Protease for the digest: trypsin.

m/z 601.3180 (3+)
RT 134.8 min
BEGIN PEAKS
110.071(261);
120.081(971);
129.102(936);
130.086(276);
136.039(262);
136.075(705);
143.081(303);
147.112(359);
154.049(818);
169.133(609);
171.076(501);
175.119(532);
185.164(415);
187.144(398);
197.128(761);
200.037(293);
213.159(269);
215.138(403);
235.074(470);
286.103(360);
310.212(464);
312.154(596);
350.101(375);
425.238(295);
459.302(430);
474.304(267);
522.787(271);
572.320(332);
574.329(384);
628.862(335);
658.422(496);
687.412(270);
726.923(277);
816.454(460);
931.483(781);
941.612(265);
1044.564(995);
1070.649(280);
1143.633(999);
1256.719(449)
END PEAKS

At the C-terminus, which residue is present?
R, arginine.

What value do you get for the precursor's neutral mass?
First m/z − 1.00728, then × 3: 1800.932 Da.

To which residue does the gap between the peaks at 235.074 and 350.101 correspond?
They sit 115.027 apart, and that matches aspartate (D) (residue mass 115.027).

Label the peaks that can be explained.
175.119: y1 +R
459.302: y4 +KVG
574.329: y5 +D
687.412: y6 +I
816.454: y7 +E
931.483: y8 +D
1044.564: y9 +L
522.787: y9^2
1143.633: y10 +V
572.320: y10^2
1256.719: y11 +I
628.862: y11^2
726.923: y13^2 +PV
235.074: b2 +SM[+15.9949]
350.101: b3 +D
171.076: b2-64
286.103: b3-64
310.212: internal PVI
312.154: internal DPV
425.238: internal DPVI

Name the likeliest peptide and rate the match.
SM[+15.9949]DPVIVLDEIDKVGR [very strong]

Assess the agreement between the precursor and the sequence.
The error is +1.7 ppm, given a calculated m/z of 601.3170.